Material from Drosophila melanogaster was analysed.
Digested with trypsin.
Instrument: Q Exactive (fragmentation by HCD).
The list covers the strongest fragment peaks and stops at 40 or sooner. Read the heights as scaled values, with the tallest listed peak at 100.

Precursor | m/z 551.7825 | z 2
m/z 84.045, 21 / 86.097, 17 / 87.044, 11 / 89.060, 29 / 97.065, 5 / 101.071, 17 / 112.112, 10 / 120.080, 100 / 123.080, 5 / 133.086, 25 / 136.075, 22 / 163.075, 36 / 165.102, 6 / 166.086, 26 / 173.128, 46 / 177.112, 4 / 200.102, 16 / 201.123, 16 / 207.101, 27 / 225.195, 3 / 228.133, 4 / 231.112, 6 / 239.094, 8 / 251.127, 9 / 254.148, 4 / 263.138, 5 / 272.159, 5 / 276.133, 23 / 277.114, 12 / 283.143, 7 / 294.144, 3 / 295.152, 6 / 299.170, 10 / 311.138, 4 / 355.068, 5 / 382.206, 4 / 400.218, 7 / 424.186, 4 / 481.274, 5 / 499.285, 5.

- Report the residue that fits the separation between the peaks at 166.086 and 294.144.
  Between the peaks lies a gap of 128.058, matching glutamine (Q), for which the residue mass is 128.059.

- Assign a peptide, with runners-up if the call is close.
  SIAQVYFQF
Probability: 99%

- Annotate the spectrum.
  {"y1": 166.086, "y2": 294.144, "b2": 201.123, "b3": 272.159, "b4": 400.218, "b5": 499.285, "y2-H2O": 276.133, "y2-NH3": 277.114, "y3-NH3": 424.186, "b3-H2O": 254.148, "b4-H2O": 382.206, "b5-H2O": 481.274, "a2": 173.128, "internal-AQ": 200.102, "internal-QV": 228.133, "internal-VY": 263.138, "internal-YF-CO": 283.143, "internal-AQV": 299.170, "internal-YF": 311.138, "imm Q-NH3": 84.045, "imm L/I": 86.097, "imm Q": 101.071, "imm F": 120.080, "imm Y": 136.075}

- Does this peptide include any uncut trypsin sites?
  There are none.